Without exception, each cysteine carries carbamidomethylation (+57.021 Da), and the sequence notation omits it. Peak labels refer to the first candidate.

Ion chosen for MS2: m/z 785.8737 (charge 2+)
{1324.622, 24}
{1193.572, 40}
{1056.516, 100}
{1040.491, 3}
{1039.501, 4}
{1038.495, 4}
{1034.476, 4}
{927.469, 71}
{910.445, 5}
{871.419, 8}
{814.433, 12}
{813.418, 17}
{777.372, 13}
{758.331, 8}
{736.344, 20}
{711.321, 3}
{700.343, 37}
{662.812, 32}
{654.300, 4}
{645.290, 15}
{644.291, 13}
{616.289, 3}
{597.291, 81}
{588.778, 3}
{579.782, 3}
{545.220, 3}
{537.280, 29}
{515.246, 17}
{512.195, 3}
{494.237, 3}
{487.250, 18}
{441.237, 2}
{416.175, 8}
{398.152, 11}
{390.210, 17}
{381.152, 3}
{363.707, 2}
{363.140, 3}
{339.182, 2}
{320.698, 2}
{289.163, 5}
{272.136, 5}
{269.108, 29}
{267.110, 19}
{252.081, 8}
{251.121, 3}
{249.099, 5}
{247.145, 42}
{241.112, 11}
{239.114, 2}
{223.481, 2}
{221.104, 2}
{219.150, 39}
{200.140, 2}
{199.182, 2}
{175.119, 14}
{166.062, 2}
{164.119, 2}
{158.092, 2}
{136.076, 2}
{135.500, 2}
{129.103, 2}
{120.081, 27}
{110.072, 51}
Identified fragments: y1 (175.12), y2 (289.16), y3 (390.21), y4 (537.28), y5 (700.34), y7 (927.47), y8 (1056.52), y9 (1193.57), y9 2+ (597.29), y10 (1324.62), y10 2+ (662.81), y11 2+ (736.34), b2 (247.15), b4 (515.25), b5 (644.29), b6 (758.33), b7 (871.42), b8 (1034.48), y1-NH3 (158.09), y2-NH3 (272.14), y7-NH3 (910.45), y8-H2O (1038.50), y9-NH3 2+ (588.78), y10-NH3 2+ (654.30), a2 (219.15), a4 (487.25), a5 (616.29), prec-NH3 2+ (777.37), int. HE-CO (239.11), int. MH-CO (241.11), int. HE-H2O (249.10), int. HE (267.11), int. MH (269.11), int. HEN-H2O (363.14), int. HEN (381.15), int. MHE (398.15), int. FMH (416.18), int. HENL (494.24), int. MHEN (512.20), int. FMHE (545.22), imm H (110.07), imm F (120.08), imm Y (136.08), y8-H2O iso1 (1039.50)
Proposed peptide: VFMHENLYFTNR - almost certain, 99%
Calculated monoisotopic mass: 1569.7398 Da
Precursor error: -4.4 ppm
Backbone bonds with an ion: 11 of 11
From protein: DDB1- and CUL4-associated factor 4 (DCAF4, Q8WV16)
Location: 214-225
Order not shown by the fragments: none

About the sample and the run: organism=Homo sapiens. Proteolytic enzyme: trypsin. Peptides were fragmented with HCD.